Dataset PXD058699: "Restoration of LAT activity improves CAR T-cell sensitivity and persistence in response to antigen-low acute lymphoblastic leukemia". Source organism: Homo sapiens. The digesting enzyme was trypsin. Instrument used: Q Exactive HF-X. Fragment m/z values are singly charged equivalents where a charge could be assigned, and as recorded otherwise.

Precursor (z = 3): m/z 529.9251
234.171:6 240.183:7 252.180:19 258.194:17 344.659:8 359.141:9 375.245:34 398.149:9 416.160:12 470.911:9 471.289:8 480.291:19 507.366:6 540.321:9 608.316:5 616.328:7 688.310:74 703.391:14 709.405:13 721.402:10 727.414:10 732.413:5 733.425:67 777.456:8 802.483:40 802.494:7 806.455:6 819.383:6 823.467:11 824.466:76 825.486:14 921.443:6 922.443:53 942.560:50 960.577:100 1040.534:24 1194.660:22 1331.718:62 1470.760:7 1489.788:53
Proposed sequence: GTHDR(+6)DPS(ph)EK(+4)PPR(+6) - 99%
Elemental formula: C49[13C]12H95[2H]4N22O25P; Precursor error: -0.5 ppm; Explained intensity: 28%; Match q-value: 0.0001; Protein match: Cytoplasmic 60S subunit biogenesis factor ZNF622 (ZNF622, Q969S3); Taxon: Homo sapiens; Order taken from the database: G1-D6, P7-E9, P11-R13
Assigned peaks:
688.31,b6
1331.72,y11-H3PO4
802.48,y7-H3PO4
375.25,y3
1194.66,y10-H3PO4
540.32,y9-H3PO4 2+
344.66,b6 2+
507.37,y4